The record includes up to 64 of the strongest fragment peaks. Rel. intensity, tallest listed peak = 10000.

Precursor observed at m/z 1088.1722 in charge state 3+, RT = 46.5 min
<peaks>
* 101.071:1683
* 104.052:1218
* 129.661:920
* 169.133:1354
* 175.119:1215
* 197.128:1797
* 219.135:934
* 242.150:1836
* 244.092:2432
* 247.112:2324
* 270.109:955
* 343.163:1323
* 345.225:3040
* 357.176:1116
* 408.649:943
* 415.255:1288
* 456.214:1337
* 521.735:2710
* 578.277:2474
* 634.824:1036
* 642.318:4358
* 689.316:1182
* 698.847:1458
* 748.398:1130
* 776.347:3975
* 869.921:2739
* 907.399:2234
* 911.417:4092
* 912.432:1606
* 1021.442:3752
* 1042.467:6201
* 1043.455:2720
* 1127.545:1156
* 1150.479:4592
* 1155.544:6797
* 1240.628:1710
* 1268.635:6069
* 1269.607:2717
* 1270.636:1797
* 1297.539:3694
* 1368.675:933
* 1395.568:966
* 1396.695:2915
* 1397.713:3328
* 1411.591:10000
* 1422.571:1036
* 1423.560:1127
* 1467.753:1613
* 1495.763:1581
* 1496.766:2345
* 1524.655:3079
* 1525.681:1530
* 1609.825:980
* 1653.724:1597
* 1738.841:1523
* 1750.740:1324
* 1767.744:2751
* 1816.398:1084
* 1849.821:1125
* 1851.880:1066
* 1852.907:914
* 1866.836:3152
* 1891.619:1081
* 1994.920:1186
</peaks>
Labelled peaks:
  101.071 Imm-Q
  104.052 Imm-M
  175.119 y1
  242.150 internal LQ
  244.092 b3
  270.109 internal PGD
  343.163 internal VNE
  345.225 y3
  357.176 internal NEI
  456.214 b9++
  521.735 b10++
  578.277 b11++
  634.824 b12++
  642.318 b6
  689.316 y6
  698.847 b13++
  776.347 y7
  869.921 b16++
  907.399 y8
  911.417 b9
  1021.442 y9
  1042.467 b10
  1127.545 a11
  1150.479 y10
  1155.544 b11
  1240.628 a12
  1268.635 b12
  1297.539 y11
  1396.695 b13
  1411.591 y12
  1467.753 a14
  1495.763 b14
  1496.766 b14 isotope
  1524.655 y13
  1609.825 b15
  1653.724 y14
  1738.841 b16
  1750.740 y15-NH3
  1767.744 y15
  1849.821 y16-NH3
  1866.836 y16
  1994.920 y17
Possible identities:
#1 ADGRIEPGDMLLQVNEINFENMSNDDAVR, 0.99
Mods: none
Molecular formula: C135H216N40O50S2
Error: -2.5 ppm
Bond coverage: 19 of 28
From protein: Segment polarity protein dishevelled homolog DVL-3 (DVL3, Q92997)
Species: Homo sapiens
Order taken from the database: A1-G3, R4-E6, P7-D9, N24-D26, A27-V28

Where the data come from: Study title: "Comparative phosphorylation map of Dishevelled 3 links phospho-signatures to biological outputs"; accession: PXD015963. Derived from Homo sapiens. Sample conditions: strain: HEK293T; material: cells, anti-FLAG immunoprecipitate (DVL3 gel band); genotype: FLAG-DVL3 overexpression; treatment: CK2α co-expression; extract: TiO2 phosphopeptide enrichment. The enzyme used for digestion was trypsin. MS/MS on LTQ Orbitrap Elite, fragmentation by HCD.